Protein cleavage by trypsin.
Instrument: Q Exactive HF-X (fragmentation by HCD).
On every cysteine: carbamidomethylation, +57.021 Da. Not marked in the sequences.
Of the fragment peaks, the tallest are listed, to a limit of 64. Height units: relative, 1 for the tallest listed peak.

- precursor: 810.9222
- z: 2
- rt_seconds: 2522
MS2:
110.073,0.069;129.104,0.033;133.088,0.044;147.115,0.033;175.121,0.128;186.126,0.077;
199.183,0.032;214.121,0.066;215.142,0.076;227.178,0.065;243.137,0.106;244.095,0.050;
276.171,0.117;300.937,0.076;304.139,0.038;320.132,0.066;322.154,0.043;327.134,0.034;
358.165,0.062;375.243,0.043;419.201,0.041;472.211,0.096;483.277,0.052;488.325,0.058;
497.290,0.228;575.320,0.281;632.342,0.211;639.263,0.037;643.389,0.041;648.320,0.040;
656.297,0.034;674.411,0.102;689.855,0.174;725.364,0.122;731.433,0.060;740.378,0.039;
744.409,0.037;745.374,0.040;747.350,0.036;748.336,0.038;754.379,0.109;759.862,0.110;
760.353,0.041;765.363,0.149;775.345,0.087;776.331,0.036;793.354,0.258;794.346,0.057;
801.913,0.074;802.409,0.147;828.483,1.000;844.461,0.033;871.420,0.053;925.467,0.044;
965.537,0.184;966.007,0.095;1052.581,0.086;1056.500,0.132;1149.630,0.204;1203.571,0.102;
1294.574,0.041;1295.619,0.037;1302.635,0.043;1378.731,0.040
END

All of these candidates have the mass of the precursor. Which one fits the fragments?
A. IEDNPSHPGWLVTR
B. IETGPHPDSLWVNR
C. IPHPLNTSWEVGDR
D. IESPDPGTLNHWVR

Answer: A (IEDNPSHPGWLVTR).

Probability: 0.99
Identified fragments: y1 = 175.121; y2 = 276.171; y3 = 375.243; y4 = 488.325; y5 = 674.411; y6 = 731.433; y7 = 828.483; y8 = 965.537; y8^2 = 483.277; y9 = 1052.581; y10 = 1149.630; y10^2 = 575.320; y11^2 = 632.342; y12^2 = 689.855; y13^2 = 754.379; b2 = 243.137; b3 = 358.165; b4 = 472.211; b6 = 656.297; b7 = 793.354; y13-H2O^2 = 745.374; b7-H2O = 775.345; b7-NH3 = 776.331; a2 = 215.142; a7 = 765.363; prec-H2O^2 = 801.913; prec-NH3^2 = 802.409; internal PSH = 322.154; internal DNP = 327.134; Imm-H = 110.073
Likely also present: TAM(+15.99)VFGQMNEPPGAR, charge 2, m/z 811.39; its peaks: b3 = 320.132; b4 = 419.201; y5 = 497.290; y7 = 740.378; y8 = 871.420; y10 = 1056.500; y11 = 1203.571